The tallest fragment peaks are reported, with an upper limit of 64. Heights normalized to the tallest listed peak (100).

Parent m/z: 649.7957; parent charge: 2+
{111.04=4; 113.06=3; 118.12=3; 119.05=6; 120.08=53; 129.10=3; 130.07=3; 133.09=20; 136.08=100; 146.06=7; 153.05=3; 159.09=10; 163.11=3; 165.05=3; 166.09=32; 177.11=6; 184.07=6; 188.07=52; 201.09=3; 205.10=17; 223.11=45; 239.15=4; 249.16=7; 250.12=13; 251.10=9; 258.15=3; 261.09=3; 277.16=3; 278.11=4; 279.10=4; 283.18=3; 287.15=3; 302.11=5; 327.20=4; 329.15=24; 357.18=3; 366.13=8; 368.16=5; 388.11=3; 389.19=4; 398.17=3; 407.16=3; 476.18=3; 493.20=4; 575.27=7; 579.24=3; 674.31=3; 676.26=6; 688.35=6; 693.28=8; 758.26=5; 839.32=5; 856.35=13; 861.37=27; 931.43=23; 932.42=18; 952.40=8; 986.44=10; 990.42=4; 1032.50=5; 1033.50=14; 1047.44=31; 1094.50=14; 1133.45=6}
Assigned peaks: 205.10 = y1+, 368.16 = y2+, 258.15 = b2+, 389.19 = b3+, 575.27 = b4+, 688.35 = b5+, 931.43 = b7+, 1094.50 = b8+, 357.18 = internal-LQD, 407.16 = internal-QDY, 136.08 = immonium Y, 159.09 = immonium W
Peptide call: KEMWLQDYW (confident)
Mods: none; Elemental formula: C62H83N13O16S; Calculated mass: 1297.5801 Da; Error: -2.5 ppm; Bonds covered: 6 of 8; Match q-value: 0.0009; Source protein: GDP-fucose protein O-fucosyltransferase 4 (FUT11, Q495W5); Position in protein: 447-455; Species: Homo sapiens; Precursor neutral mass: 1297.577 Da; Stretches of unproven order: K1-E2, Q6-D7

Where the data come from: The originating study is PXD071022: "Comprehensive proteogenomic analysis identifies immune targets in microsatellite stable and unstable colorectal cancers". The sample was sourced from Homo sapiens. The sample: material: primary tumor tissue (sigmoid colon); clinical group: colon adenocarcinoma; extract: HLA class I peptides (W6/32 immunoprecipitation). Measurement was carried out with no protease digestion. Source instrument: Orbitrap Ascend.